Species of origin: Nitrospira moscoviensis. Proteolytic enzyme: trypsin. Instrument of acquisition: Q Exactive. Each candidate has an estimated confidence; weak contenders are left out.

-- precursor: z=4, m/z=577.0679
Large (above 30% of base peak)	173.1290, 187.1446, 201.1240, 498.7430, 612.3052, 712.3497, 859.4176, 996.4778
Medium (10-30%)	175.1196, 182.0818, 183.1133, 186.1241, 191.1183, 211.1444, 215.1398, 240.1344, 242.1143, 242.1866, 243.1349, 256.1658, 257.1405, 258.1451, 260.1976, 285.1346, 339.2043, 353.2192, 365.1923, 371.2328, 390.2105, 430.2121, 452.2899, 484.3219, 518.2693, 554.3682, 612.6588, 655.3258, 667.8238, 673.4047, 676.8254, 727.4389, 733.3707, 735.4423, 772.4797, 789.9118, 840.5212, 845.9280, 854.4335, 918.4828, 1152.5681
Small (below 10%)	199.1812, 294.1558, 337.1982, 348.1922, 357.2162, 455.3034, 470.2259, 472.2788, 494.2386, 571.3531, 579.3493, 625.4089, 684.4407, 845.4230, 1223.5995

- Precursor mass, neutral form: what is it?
  2304.242 Da, from (m/z − 1.00728) × 4.

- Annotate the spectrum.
  internal VT-CO 173.13 | y_1 175.12 | internal VT-H2O 183.11 | internal TI-CO 187.14 | internal VT 201.12 | internal TI 215.14 | internal KE-H2O 240.13 | internal IK 242.19 | internal EL 243.13 | b_3 256.17 | internal HF-CO 257.14 | internal KE 258.15 | internal HF 285.13 | internal GVH 294.16 | b_4-H2O 339.20 | internal IKE-H2O 353.22 | b_4 357.22 | internal AGVH 365.19 | internal IKE 371.23 | y_3 390.21 | y_7^2 430.21 | b_5-H2O 452.29 | internal TIKE 472.28 | y_8^2 498.74 | y_4 518.27 | y_11^2 612.31 | y_16^3 612.66 | y_5 655.33 | y_12-H2O^2 667.82 | y_12^2 676.83 | y_6 712.35 | b_7 727.44 | y_13^2 733.37 | y_14^2 789.91 | b_8 840.52 | y_15-H2O^2 845.42 | y_15-NH3^2 845.93 | y_15^2 854.43 | y_7 859.42 | y_16^2 918.48 | y_8 996.48 | y_10 1152.57 | y_11 1223.60

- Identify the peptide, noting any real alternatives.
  {"GVVTIKELLEAGVHFGHQTNR": "confident"}